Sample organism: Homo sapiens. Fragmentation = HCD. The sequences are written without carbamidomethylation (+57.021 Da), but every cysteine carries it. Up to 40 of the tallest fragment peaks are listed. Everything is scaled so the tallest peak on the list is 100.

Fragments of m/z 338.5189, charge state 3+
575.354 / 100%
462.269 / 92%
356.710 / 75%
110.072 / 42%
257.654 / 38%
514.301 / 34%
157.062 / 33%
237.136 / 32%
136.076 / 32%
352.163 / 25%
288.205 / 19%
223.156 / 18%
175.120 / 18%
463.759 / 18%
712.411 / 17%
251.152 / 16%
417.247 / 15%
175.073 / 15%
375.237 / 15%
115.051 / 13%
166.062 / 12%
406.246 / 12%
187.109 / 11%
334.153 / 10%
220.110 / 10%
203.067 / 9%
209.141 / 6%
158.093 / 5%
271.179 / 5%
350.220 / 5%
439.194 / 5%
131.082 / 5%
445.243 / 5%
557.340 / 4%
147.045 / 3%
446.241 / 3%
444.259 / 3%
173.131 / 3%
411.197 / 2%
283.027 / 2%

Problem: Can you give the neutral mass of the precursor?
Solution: 1012.535 Da, from (m/z − 1.00728) × 3.

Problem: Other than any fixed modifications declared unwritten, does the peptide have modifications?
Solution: No modification to report.

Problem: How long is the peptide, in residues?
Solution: A total of 9 residues.

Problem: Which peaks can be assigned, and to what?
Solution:
- 175.120: y1 +R
- 288.205: y2 +L
- 375.237: y3 +S
- 462.269: y4 +S
- 575.354: y5 +I
- 712.411: y6 +H
- 356.710: y6(2+)
- 406.246: y7(2+) +V
- 463.759: y8(2+) +D
- 203.067: b2 +SD
- 439.194: b4 +VH
- 158.093: y1-NH3
- 271.179: y2-NH3
- 444.259: y4-H2O
- 445.243: y4-NH3
- 557.340: y5-H2O
- 175.073: a2
- 209.141: int. VH-CO
- 223.156: int. HI-CO
- 237.136: int. VH
- 251.152: int. HI
- 350.220: int. VHI
- 352.163: int. DVH
- 110.072: immonium H

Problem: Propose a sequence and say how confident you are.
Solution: SDVHISSLR (firm, 99%)

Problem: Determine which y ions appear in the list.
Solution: y1, y2, y3, y4, y5, y6, y7 and y8.

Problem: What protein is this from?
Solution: WD repeat and SOCS box-containing protein 2 (WSB2, Q9NYS7), residues 289 to 297.